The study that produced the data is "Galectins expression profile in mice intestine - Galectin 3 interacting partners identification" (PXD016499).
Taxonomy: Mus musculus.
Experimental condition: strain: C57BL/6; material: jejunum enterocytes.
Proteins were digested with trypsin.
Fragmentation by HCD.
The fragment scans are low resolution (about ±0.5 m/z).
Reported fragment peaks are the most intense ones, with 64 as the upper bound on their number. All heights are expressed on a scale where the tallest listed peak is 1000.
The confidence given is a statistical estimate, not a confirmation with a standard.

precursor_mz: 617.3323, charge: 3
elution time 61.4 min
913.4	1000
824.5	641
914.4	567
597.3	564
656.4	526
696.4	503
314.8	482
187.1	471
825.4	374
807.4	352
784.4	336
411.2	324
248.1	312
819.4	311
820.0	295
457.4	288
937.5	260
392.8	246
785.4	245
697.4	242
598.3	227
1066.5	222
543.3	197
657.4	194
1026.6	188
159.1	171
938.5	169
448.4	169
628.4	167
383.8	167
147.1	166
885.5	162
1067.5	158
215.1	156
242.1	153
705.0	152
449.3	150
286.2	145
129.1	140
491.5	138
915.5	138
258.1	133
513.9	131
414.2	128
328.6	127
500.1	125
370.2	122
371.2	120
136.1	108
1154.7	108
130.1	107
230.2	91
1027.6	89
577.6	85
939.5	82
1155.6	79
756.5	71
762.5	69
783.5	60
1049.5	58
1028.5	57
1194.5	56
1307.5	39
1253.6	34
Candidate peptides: {"GSLREIQELQVWYTK": 0.99}
Modified residues: none | Molecular formula: C84H132N22O25 | Theoretical neutral mass: 1848.9734 Da | Matched intensity: 72% | Bond coverage: 12 of 14 | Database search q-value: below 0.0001 | From protein: Galactocerebrosidase (Galc, P54818) | Protein positions: 415-429 | Neutral mass: 1848.975 Da | Stretches of unproven order: G1-L3
Fragment assignments: 147.1 -> y1 | 248.1 -> y2 | 411.2 -> y3 | 597.3 -> y4 | 696.4 -> y5 | 824.5 -> y6 | 937.5 -> y7 | 1066.5 -> y8 | 1194.5 -> y9 | 1307.5 -> y10 | 258.1 -> b3 | 414.2 -> b4 | 543.3 -> b5 | 656.4 -> b6 | 784.4 -> b7 | 392.8 -> b7^2 | 913.4 -> b8 | 457.4 -> b8^2 | 1026.6 -> b9 | 513.9 -> b9^2 | 1154.7 -> b10 | 1253.6 -> b11 | 129.1 -> y1-H2O | 807.4 -> y6-NH3 | 1049.5 -> y8-NH3 | 383.8 -> b7-H2O^2 | 448.4 -> b8-H2O^2 | 628.4 -> a6 | 756.5 -> a7 | 230.2 -> a3 or y2-H2O | 136.1 -> imm(Y) | 159.1 -> imm(W) | 598.3 -> y4+i | 657.4 -> b6+i | 697.4 -> y5+i | 825.4 -> y6+i | 914.4 -> b8+i | 938.5 -> y7+i | 1027.6 -> b9+i | 1067.5 -> y8+i | 1155.6 -> b10+i